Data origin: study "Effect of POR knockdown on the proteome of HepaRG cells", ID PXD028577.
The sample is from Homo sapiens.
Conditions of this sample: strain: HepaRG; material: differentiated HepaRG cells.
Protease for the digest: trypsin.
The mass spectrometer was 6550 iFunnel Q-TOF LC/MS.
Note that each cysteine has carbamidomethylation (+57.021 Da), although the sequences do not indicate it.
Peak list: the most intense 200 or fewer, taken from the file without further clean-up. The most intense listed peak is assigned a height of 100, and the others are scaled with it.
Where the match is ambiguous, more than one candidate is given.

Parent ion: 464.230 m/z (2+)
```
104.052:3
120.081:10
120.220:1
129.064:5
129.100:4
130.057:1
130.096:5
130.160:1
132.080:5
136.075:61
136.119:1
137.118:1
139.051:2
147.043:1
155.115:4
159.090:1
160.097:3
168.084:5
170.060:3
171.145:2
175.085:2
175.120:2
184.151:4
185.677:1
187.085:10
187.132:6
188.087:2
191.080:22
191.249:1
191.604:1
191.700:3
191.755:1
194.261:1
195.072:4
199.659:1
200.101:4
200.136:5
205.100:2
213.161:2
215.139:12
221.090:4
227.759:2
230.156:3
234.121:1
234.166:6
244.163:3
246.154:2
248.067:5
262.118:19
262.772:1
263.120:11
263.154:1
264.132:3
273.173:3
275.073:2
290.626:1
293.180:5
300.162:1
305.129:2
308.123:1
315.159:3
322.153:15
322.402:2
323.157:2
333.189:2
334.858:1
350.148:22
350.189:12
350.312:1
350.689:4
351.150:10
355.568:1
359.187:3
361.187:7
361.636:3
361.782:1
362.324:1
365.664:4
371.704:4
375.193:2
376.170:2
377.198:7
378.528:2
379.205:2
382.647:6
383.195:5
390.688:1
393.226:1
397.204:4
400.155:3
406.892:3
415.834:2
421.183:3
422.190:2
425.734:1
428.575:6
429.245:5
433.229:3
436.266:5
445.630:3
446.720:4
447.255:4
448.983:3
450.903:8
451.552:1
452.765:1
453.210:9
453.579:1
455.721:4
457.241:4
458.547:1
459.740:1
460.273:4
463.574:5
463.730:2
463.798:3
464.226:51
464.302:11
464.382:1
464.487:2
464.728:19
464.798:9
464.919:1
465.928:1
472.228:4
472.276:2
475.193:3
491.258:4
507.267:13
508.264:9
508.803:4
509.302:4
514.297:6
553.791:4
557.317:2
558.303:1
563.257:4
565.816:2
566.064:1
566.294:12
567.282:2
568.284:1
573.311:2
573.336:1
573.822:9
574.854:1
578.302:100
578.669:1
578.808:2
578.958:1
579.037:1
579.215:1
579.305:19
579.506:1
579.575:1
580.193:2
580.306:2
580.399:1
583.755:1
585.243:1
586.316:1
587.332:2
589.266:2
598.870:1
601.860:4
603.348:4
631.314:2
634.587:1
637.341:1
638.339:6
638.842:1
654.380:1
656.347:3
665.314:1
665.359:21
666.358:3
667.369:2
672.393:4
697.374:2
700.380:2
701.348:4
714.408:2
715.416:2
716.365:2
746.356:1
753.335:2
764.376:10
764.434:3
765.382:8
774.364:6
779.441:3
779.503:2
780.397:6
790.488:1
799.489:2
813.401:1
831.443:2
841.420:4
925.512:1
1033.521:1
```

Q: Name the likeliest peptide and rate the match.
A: YWANFAR, probability 90%

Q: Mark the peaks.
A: {"578.302": "y5", "136.075": "immonium Y", "464.226": "parent²⁺", "350.148": "b2", "322.153": "a2", "507.267": "y4", "764.376": "y6", "120.081": "immonium F", "765.382": "y6 isotope", "455.721": "parent-NH3²⁺", "421.183": "b3", "175.120": "y1", "323.157": "a2 isotope", "246.154": "y2", "753.335": "b6", "159.090": "immonium W", "393.226": "y3"}